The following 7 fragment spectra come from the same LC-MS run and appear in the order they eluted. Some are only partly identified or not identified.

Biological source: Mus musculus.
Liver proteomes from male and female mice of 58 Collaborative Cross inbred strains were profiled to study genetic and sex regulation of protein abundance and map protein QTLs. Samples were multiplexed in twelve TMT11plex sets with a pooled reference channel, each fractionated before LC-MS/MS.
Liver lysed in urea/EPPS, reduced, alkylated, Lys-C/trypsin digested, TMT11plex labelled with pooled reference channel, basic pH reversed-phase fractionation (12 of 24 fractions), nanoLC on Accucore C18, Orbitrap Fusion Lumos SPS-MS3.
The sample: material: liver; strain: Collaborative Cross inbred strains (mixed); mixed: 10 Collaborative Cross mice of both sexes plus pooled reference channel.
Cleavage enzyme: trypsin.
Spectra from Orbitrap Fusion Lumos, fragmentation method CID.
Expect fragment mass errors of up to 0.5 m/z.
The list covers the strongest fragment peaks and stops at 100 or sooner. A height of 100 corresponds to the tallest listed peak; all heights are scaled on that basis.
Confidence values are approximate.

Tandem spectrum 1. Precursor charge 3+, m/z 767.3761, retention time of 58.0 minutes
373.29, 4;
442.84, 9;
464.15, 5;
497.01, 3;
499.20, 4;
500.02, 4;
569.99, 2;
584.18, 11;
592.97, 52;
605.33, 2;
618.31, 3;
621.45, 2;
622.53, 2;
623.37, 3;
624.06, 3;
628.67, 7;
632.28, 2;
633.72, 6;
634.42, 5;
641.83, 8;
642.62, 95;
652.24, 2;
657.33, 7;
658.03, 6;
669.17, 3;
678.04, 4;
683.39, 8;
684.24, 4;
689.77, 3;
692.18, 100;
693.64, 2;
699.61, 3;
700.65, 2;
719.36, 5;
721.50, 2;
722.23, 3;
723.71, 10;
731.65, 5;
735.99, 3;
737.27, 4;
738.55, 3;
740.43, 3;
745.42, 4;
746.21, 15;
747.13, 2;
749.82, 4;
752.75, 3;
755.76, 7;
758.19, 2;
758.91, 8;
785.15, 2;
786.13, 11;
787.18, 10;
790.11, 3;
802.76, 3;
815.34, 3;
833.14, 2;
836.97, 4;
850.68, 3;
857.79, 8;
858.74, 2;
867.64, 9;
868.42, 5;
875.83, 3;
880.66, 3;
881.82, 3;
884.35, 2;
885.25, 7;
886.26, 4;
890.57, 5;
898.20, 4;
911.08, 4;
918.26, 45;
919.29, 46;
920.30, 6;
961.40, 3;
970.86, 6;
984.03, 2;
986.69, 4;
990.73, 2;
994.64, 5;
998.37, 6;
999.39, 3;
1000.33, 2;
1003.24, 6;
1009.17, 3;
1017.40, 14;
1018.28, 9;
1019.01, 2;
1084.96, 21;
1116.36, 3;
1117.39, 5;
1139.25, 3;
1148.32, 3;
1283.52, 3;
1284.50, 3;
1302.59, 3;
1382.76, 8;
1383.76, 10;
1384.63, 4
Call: [TMT6plex]-DPSQNINWVVPEGGGGPAYN
Certainty: fairly high
Explained peaks: 692.18 [y8] | 592.97 [b8^2+] | 919.29 [b16^2+] | 918.26 [y10] | 1084.96 [b19^2+] | 1017.40 [y11] | 442.84 [b6^2+] | 1018.28 [y11 isotope] | 1382.76 [b10] | 657.33 [b4] | 998.37 [b7] | 464.15 [y4] | 1283.52 [b9] | 1284.50 [b9 isotope] | 999.39 [b7 isotope] | 1302.59 [y13] | 884.35 [b6]

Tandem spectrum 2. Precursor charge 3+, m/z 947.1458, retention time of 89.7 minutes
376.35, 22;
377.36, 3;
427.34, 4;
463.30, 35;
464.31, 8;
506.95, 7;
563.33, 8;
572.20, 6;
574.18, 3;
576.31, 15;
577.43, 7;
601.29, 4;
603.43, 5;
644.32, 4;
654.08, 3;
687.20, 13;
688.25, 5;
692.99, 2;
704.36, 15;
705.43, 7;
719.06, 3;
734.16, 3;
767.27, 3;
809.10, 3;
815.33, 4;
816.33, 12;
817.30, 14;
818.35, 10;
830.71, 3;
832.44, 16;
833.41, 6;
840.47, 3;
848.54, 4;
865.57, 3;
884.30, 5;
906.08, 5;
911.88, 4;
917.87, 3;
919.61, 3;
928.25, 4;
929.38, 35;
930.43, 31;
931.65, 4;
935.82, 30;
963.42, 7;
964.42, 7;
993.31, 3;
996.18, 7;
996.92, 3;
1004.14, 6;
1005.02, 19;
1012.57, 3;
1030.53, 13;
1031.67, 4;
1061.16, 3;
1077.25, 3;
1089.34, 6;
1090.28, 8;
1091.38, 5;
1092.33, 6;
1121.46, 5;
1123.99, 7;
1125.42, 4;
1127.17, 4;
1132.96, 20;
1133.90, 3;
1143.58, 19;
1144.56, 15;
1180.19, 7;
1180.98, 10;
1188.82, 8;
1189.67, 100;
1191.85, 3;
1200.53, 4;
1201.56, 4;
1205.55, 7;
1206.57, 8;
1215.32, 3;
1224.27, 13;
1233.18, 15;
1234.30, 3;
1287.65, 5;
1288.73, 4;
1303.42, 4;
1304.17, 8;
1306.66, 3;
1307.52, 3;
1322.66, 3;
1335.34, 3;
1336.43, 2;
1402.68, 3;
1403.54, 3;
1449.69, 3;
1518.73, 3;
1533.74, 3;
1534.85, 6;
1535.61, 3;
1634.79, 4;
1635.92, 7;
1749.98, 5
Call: [TMT6plex]-DN[Deamidated]NIEITLGSDMTNQMQQLSK[TMT6plex]
Certainty: low
Alternatives: [TMT6plex]-DNN[Deamidated]IEITLGSDMTNQMQQLSK[TMT6plex] - low
Explained peaks (first sequence): 929.38 [b6] | 463.30 [y2] | 376.35 [y1] | 1132.96 [b18^2+] | 1143.58 [b8] | 832.44 [y5] | 1144.56 [b8 isotope] | 576.31 [y3] | 704.36 [y4] | 687.20 [b4] | 1030.53 [b7] | 816.33 [b5] | 464.31 [y2 isotope] | 705.43 [y4 isotope] | 1205.55 [y8] | 577.43 [y3 isotope] | 963.42 [y6] | 833.41 [y5 isotope] | 1287.65 [b10] | 688.25 [b4 isotope] | 1634.79 [b13] | 1200.53 [b9] | 1031.67 [b7 isotope] | 644.32 [b10^2+] | 1288.73 [b10 isotope] | 1306.66 [y9] | 574.18 [b3] | 1402.68 [b11] | 377.36 [y1 isotope] | 1307.52 [y9 isotope] | 767.27 [b12^2+] | 1533.74 [b12]

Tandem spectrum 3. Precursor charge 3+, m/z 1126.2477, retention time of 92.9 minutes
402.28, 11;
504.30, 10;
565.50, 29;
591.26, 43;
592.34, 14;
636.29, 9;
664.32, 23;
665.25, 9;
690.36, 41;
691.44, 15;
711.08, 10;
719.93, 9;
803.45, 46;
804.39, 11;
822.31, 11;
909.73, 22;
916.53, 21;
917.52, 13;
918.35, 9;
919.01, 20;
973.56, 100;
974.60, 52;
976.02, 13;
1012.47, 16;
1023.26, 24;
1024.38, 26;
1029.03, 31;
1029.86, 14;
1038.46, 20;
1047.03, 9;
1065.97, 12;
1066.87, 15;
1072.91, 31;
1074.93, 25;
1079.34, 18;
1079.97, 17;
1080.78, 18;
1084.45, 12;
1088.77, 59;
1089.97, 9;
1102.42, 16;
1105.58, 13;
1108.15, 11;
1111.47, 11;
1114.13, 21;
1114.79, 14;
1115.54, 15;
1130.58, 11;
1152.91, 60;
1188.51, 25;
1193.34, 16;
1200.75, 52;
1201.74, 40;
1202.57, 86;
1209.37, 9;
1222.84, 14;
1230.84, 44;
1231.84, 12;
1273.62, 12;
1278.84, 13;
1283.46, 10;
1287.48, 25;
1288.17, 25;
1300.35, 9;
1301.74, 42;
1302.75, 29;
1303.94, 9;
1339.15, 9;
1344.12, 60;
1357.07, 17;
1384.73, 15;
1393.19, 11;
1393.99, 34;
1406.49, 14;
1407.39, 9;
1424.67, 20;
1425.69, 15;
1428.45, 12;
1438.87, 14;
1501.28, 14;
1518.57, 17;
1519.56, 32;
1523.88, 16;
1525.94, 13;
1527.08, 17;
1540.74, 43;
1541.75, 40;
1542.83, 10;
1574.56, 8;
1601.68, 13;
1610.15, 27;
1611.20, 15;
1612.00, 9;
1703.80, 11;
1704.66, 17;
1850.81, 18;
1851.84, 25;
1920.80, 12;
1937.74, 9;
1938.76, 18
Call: [TMT6plex]-TAYVGTSN[Deamidated]WSEDYFSHTAGVGLIVSQK[TMT6plex]
Certainty: low
Alternatives: [TMT6plex]-TAYVGTSNWSEDYFSHTAGVGLIVSQK[TMT6plex] picked at isotope +1 - very low
Explained peaks (first sequence): 973.56 [y7] | 1202.57 [b20^2+] | 1344.12 [b23^2+] | 1152.91 [b19^2+] | 1088.77 [b17^2+] | 1200.75 [y10] | 974.60 [y7 isotope] | 803.45 [y5] | 1230.84 [b21^2+] | 591.26 [y3] | 1301.74 [y11] | 690.36 [y4] | 1201.74 [y10 isotope] | 1393.99 [b24^2+] | 1072.91 [y8] | 1302.75 [y11 isotope] | 565.50 [y9^2+ or b3] | 1024.38 [b8] | 1851.84 [b14] | 1287.48 [b22^2+] | 664.32 [b4] | 916.53 [y6] | 919.01 [y15^2+] | 1038.46 [b16^2+] | 1938.76 [b15] | 1357.07 [y23^2+] | 1704.66 [b13] | 1079.97 [b17-H2O^2+] | 1523.88 [y26^2+] | 691.44 [y4 isotope] | 1115.54 [b18-H2O^2+] | 1384.73 [b24-H2O^2+] | 1501.28 [b26^2+] | 1438.87 [y12] | 592.34 [y3 isotope] | 1525.94 [y13] | 976.02 [y16^2+] | 917.52 [y6 isotope] | 1084.45 [y18^2+] | 1920.80 [b15-H2O] | 822.31 [b6] | 402.28 [b2] | 504.30 [y2] | 719.93 [y12^2+] | 665.25 [b4 isotope]

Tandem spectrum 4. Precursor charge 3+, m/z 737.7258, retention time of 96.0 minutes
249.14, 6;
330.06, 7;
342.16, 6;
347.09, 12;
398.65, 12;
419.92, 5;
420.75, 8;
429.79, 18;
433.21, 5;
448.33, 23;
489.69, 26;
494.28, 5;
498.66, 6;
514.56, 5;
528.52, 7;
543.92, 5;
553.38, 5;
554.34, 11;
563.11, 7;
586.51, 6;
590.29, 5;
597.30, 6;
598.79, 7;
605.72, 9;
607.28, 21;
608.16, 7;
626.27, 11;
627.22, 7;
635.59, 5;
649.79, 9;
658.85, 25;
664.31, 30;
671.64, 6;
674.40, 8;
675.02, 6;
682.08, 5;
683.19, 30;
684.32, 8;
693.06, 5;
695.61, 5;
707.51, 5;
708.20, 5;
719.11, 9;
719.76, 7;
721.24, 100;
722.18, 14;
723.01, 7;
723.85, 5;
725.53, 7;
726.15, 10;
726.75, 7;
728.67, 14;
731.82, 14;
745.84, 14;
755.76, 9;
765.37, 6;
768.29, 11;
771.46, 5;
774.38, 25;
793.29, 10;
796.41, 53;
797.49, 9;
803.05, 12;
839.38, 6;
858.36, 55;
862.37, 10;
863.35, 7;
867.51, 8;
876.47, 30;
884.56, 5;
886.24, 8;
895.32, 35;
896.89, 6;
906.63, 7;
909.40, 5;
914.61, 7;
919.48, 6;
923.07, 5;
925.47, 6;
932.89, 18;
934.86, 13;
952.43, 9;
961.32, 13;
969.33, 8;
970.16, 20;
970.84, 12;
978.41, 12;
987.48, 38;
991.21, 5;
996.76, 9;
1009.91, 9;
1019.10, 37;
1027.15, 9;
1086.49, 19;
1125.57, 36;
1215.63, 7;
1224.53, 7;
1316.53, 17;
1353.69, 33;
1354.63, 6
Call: [TMT6plex]-IGPEGLVTEVEHGGFLGN[Deamidated]R
Certainty: high
Explained peaks: 721.24 [y7] | 858.36 [y8] | 796.41 [b6] | 987.48 [y9] | 1019.10 [b18^2+] | 1125.57 [b9] | 1353.69 [b11] | 664.31 [y6] | 876.47 [b15^2+] | 683.19 [b5] | 774.38 [b13^2+] | 658.85 [y12^2+] | 448.33 [b7^2+] | 607.28 [y5] | 1086.49 [y10] | 429.79 [y8^2+] | 932.89 [b16^2+] | 1316.53 [y12] | 722.18 [y7 isotope] | 731.82 [parent-H2O^3+] | 745.84 [b12^2+] | 934.86 [y18^2+] | 961.32 [b17^2+] | 347.09 [y3] | 398.65 [b6^2+] | 803.05 [b14^2+] | 554.34 [b9-H2O^2+] | 626.27 [b4] | 793.29 [y15^2+] | 649.79 [y12-H2O^2+] | 797.49 [b6 isotope] | 952.43 [b17-H2O^2+] | 684.32 [b5 isotope] | 906.63 [y17^2+] | 1215.63 [y11] | 1354.63 [b11 isotope] | 708.20 [y13^2+] | 543.92 [y10^2+] | 494.28 [y9^2+] | 590.29 [y5-NH3]

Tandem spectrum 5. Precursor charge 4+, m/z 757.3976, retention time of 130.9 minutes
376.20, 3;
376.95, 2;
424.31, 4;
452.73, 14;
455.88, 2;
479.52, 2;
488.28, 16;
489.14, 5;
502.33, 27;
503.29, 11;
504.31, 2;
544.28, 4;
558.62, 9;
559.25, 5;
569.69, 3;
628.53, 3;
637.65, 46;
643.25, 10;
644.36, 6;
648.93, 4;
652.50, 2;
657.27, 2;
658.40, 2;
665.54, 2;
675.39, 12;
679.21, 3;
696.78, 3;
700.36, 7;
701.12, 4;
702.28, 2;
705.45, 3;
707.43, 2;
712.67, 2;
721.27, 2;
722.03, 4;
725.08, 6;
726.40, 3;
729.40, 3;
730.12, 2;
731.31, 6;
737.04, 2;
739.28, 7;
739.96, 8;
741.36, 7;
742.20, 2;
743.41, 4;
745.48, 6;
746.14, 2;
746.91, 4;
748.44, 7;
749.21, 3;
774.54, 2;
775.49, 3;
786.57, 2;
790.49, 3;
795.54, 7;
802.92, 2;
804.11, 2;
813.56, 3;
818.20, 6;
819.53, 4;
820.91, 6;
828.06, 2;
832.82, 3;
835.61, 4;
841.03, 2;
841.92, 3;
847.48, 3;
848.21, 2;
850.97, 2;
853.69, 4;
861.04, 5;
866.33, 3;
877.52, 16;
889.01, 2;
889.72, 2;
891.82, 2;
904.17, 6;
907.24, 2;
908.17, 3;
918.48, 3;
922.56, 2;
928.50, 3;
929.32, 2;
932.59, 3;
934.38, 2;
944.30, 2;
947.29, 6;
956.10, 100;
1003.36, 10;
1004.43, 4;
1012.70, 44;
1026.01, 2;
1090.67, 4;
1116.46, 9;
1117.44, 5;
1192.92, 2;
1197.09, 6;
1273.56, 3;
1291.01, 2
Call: [TMT6plex]-SNLVGM[Oxidation]GVIPLEYLPGETADSLGLTGR and a sodium ion in place of a proton (+21.982 Da), position not fixed by the fragments
Certainty: fairly high
Explained peaks: 956.10 [y18^2+] | 637.65 [y13^2+] | 1012.70 [y19^2+] | 502.33 [b8^2+] | 877.52 [b14^2+] | 452.73 [b7^2+] | 643.25 [b4] | 1003.36 [b8] | 1116.46 [b9] | 558.62 [b9^2+] | 700.36 [b5] | 818.20 [y8] | 1117.44 [b9 isotope] | 1004.43 [b8 isotope] | 544.28 [b3] | 1273.56 [y13]

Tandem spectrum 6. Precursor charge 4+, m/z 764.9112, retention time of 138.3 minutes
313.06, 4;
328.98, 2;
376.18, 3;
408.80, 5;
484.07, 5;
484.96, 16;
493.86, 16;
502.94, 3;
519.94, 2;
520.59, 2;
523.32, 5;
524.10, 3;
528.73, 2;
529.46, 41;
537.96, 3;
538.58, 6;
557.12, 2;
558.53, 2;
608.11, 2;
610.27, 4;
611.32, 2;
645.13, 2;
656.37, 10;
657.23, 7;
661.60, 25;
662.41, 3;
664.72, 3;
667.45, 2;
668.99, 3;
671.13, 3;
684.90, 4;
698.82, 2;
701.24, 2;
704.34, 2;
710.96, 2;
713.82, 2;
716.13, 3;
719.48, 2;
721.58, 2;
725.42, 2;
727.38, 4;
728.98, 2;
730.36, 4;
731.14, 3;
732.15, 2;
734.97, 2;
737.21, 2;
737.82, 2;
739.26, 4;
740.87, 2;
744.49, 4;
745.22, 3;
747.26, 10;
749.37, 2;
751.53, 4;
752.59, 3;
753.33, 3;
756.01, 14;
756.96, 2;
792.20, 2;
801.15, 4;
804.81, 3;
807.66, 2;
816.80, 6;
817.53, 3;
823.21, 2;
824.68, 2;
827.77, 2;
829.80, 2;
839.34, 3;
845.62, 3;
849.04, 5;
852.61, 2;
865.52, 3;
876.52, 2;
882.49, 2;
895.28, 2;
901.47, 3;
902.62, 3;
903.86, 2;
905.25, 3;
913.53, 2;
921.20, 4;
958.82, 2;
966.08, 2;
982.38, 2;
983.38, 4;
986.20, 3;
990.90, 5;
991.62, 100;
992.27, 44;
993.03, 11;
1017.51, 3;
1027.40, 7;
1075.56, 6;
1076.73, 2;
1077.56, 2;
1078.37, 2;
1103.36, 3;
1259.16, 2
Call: [TMT6plex]-LTLVC[Carbamidomethyl]STAPGPLELDLTGDLESFK[TMT6plex] + a sodium ion in place of a proton (+21.982 Da) (site open)
Certainty: fairly high
Explained peaks: 991.62 [y16^2+] | 529.46 [a3] | 493.86 [b7-H2O^2+] | 656.37 [b4] | 1075.56 [b8] | 523.32 [y2] | 610.27 [y3] | 376.18 [y1] | 1077.56 [y18^2+] | 1076.73 [b8 isotope]

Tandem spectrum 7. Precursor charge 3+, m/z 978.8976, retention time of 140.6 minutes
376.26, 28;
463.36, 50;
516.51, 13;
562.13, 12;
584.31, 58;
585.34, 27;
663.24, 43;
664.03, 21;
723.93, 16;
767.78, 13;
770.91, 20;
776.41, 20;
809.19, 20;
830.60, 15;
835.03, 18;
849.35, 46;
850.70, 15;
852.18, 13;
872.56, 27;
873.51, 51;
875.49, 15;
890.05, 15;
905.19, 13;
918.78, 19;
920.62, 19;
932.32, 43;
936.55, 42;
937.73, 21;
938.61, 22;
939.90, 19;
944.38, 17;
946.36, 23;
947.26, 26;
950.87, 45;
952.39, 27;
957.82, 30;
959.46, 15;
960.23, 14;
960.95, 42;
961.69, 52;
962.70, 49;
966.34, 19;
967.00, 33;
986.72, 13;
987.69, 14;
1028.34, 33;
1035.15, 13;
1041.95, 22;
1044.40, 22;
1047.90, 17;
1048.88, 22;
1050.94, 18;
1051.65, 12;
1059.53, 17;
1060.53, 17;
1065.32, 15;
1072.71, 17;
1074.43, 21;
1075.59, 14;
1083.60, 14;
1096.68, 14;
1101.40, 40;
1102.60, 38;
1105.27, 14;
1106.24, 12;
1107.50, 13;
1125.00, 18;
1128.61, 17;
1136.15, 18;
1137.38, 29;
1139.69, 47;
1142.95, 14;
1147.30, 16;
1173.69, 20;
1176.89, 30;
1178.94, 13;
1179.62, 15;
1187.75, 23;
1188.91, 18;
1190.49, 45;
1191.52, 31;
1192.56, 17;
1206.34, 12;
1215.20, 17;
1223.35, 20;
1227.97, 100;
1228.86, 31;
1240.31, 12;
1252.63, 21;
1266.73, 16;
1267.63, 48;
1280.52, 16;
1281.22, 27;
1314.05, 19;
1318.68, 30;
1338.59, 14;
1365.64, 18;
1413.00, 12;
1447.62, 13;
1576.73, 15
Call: [TMT6plex]-LLQPPAPIMPLDTNW[Dioxidation]PLLTVSK[TMT6plex]
Certainty: fairly high
Explained peaks: 584.31 [b3] | 463.36 [y2] | 849.35 [b6] | 1190.49 [b9] | 663.24 [y4] | 1191.52 [b9 isotope] | 1318.68 [y9] | 376.26 [y1] | 585.34 [b3 isotope] | 946.36 [b7] | 938.61 [y14^2+] | 809.19 [b13^2+] | 776.41 [y5] | 1059.53 [b8] | 767.78 [y11^2+] | 562.13 [y3] | 1240.31 [y20^2+]